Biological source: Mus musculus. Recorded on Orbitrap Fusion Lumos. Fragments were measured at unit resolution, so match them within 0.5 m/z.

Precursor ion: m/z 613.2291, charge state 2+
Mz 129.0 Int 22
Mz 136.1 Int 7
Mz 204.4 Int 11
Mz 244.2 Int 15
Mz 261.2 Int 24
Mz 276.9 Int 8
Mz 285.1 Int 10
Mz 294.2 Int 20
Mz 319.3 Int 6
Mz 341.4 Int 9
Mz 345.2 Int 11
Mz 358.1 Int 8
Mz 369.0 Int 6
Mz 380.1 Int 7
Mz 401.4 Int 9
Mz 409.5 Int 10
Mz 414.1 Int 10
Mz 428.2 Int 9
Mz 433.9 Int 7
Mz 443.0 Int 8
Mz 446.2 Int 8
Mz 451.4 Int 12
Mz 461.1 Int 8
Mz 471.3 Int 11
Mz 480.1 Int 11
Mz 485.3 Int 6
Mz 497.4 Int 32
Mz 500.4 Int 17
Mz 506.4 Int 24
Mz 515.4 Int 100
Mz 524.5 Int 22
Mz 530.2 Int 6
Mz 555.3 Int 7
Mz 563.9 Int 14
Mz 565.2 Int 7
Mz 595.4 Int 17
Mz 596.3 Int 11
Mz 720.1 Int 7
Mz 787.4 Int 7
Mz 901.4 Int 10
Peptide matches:
* HRS(ph)HS(ph)AEGGK [0.99]
Modified residues: phosphorylation on S3 and phosphorylation on S5; Molecular formula: C42H70N18O21P2; Precursor error: -0.1 ppm; Share of listed intensity explained: 22%; Species: Mus musculus; Measured neutral mass: 1224.444 Da
Interpreted peaks:
y_3 261.2
y_1-H2O 129.0
b_2 294.2
b_4-H3PO4 500.4
y_3-NH3 244.2
y_2 204.4
b_3 461.1
y_6-H3PO4 530.2